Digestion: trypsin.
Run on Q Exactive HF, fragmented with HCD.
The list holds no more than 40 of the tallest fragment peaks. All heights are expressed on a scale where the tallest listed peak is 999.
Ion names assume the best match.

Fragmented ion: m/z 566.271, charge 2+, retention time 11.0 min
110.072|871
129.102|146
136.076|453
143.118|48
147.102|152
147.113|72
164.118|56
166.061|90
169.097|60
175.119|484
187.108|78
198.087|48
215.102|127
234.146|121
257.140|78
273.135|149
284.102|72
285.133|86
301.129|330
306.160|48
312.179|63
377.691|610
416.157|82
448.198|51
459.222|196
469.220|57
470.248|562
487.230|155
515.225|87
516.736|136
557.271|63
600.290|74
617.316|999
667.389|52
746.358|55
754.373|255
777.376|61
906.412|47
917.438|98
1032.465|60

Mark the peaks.
- y5, 617.316
- Imm-H, 110.072
- y6^2, 377.691
- y4, 470.248
- y1, 175.119
- Imm-Y, 136.076
- YH internal, 301.129
- y6, 754.373
- y7^2, 459.222
- a4, 487.230
- YH-28 internal, 273.135
- y8^2, 516.736
- b2, 215.102
- y7, 917.438
- b4, 515.225
- HF internal, 285.133
- DYH internal, 416.157
- HF-28 internal, 257.140
- a2, 187.108
- y5-17, 600.290
- y2, 312.179
- y8, 1032.465
- YHF internal, 448.198

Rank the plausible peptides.
VDYHFGTHR (0.99)